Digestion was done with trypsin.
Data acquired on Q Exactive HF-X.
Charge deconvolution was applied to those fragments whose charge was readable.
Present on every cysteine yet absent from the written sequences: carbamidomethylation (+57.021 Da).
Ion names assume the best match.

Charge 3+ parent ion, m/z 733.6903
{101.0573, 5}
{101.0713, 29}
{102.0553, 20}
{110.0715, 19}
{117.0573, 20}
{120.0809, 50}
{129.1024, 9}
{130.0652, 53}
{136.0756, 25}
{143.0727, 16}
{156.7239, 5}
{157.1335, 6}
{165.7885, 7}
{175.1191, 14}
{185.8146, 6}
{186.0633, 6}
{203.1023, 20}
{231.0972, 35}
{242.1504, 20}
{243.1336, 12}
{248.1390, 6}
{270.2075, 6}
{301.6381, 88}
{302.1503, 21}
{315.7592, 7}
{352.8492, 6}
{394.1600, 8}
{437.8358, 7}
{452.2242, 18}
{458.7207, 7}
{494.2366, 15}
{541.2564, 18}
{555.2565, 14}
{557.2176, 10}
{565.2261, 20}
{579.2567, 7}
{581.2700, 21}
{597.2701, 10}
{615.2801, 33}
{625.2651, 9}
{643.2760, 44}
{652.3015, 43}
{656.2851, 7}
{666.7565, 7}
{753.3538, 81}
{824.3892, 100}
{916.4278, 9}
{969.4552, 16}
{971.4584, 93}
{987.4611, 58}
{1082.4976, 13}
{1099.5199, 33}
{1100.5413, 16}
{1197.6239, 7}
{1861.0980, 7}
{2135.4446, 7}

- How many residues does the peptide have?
  Residue count: 19.

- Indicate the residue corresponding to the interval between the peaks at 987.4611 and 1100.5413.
  The spacing comes out at 113.0802. That corresponds to leucine or isoleucine (L/I), residue mass 113.0841.

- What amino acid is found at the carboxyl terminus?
  Arginine (R).

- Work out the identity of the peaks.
  y1 +R = 175.1191, y3 +YN = 452.2242, y4 +E = 581.2700, y5 +A = 652.3015, y6 +T = 753.3538, y7 +A = 824.3892, y8 +F = 971.4584, y9 +Q = 1099.5199, b8 = 916.4278, b8^2 = 458.7207, b9 +A = 987.4611, b9^2 = 494.2366, b10 +L = 1100.5413, y9-17 = 1082.4976, y9-18^2 = 541.2564, b5-18 = 557.2176, b6-18 = 656.2851, b9-18 = 969.4552, a1 = 102.0553, int. LQ = 242.1504, int. LE = 243.1336, imm(Q) = 101.0713, imm(F) = 120.0809, imm(Y) = 136.0756

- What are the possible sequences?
  EDDKSVLEALQFATAEYNR, probability 99%

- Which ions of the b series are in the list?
  b8, b9 and b10.

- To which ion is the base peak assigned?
  The ion y7 gives the peak at m/z 824.3892; it corresponds to the last 7 residues (ATAEYNR), charge 1+.

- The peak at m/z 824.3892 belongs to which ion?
  Ion: y7. m/z: 824.3892. Corresponds to the last 7 residues (ATAEYNR), charge 1+.